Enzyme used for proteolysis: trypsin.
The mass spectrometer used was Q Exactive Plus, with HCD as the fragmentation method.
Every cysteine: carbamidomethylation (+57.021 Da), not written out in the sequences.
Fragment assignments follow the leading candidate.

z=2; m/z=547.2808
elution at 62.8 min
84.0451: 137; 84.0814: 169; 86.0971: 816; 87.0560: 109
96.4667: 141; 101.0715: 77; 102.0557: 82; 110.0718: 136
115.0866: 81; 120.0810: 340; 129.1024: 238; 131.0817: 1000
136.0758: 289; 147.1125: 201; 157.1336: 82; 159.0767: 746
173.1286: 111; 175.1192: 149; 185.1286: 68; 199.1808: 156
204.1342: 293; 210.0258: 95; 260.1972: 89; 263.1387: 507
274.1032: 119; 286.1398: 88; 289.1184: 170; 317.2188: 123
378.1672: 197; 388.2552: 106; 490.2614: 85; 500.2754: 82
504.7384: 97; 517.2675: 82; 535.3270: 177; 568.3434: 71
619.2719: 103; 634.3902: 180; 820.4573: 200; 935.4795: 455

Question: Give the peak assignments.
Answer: 147.1125 y1+ +K; 204.1342 y2+ +G; 317.2188 y3+ +I; 388.2552 y4+ +A; 535.3270 y5+ +F; 634.3902 y6+ +V; 820.4573 y8+ +GE; 935.4795 y9+ +D; 159.0767 b2+ +SA; 274.1032 b3+ +D; 129.1024 y1-H2O+; 131.0817 a2+; 157.1336 int(AI-CO); 185.1286 int(AI); 286.1398 int(GEV); 84.0451 Imm-E-H2O; 84.0814 Imm-K-NH3; 86.0971 Imm-L/I; 102.0557 Imm-E; 120.0810 Imm-F

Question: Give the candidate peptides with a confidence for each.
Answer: SADGEVFAIGK
ID confidence: 0.99

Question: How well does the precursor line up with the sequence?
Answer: Theory gives m/z 547.2798; the error is then +1.7 ppm.

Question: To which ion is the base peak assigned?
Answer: m/z 131.0817 is assigned as a2+, that is, the first 2 residues (SA), charge 1+, minus CO.